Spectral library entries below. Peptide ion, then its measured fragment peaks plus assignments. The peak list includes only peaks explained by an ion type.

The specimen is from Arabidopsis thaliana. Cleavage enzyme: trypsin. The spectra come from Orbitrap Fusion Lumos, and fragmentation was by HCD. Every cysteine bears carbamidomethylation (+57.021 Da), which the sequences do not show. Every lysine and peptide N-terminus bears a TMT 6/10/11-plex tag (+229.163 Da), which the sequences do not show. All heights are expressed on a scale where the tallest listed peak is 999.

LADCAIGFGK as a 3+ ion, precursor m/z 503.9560
120.0811, 313 immonium F
133.0433, 47 immonium C(cam)
230.1707, 241 tag ion
290.6872, 42 y3++
343.2553, 108 b1
376.2770, 435 y1
414.2927, 86 b2
433.2986, 776 y2
529.3198, 276 b3
580.3675, 261 y3
637.3888, 999 y4
661.3557, 91 a4
689.3506, 499 b4
732.3947, 216 a5
750.4730, 86 y5
760.3877, 905 b5
873.4740, 87 b6
930.4927, 146 b7
Certainty: 99%

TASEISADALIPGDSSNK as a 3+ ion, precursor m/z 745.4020
159.0763, 45 internal-AS
230.1701, 266 tag ion
270.1085, 54 internal-PGD
274.1033, 177 internal-SAD
345.1413, 30 internal-SADA
376.2758, 178 y1
387.1886, 38 internal-ISAD
402.2563, 30 b2
458.2410, 31 y7-H2O++
467.2461, 259 y7++
490.3185, 64 y2
577.3519, 64 y3
618.3304, 250 b4
664.3828, 173 y4
731.4150, 416 b5
779.4113, 73 y5
800.4391, 91 b6-H2O
818.4429, 86 b6
836.4319, 121 y6
871.4780, 30 b7-H2O
889.4851, 30 b7
933.4853, 999 y7
1004.5116, 230 b8
1046.5739, 30 y8
1047.5542, 34 a9
1075.5481, 422 b9
1188.6339, 213 b10
1301.7183, 52 b11
Certainty: 99%